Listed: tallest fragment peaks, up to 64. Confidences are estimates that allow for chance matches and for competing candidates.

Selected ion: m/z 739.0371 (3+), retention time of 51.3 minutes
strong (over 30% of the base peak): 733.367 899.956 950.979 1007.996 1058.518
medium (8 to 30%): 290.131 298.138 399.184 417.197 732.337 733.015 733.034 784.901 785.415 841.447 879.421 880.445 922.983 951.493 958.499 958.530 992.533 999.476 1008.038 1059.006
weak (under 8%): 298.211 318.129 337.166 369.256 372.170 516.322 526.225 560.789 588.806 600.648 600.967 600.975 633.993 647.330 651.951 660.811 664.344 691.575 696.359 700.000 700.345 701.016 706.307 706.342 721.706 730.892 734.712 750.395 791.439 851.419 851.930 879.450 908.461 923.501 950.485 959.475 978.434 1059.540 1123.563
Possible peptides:
- VTDTPGYDTHGLPIEVMIEK (confidence 90%)
Modifications: none; Molecular formula: C98H155N23O33S; Calculated monoisotopic mass: 2214.0878 Da; Error: +0.7 ppm; Matched intensity: 45%; Bonds covered: 5 of 19; Source protein: Isoleucine--tRNA ligase (NEF87_004628, A0ABY6HXU0); Position in protein: 77-96; Precursor neutral mass: 2214.089 Da; Order taken from the database: P5-L12, P13-K20
Ion assignments:
| m/z | ion |
|---|---|
| 298.14 | b3-H2O |
| 318.13 | int TDT |
| 399.18 | b4-H2O |
| 417.20 | b4 |
| 633.99 | y17³⁺ |
| 733.03 | precursor-H2O³⁺ |
| 733.37 | precursor-NH3³⁺ |
| 899.96 | y16²⁺ |
| 950.49 | y17²⁺ |
| 958.53 | y8 |
| 999.48 | y18-NH3²⁺ |
| 1008.00 | y18²⁺ |
| 1058.52 | y19²⁺ |

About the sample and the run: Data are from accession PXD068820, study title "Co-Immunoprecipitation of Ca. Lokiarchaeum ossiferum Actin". Taxonomy: Candidatus Lokiarchaeum ossiferum. The sample: material: formaldehyde-crosslinked cell lysate; treatment: anti-Lokiactin antibody pull-down; extract: immunoprecipitation, on-bead digest. Digested with trypsin. Data were collected on timsTOF HT.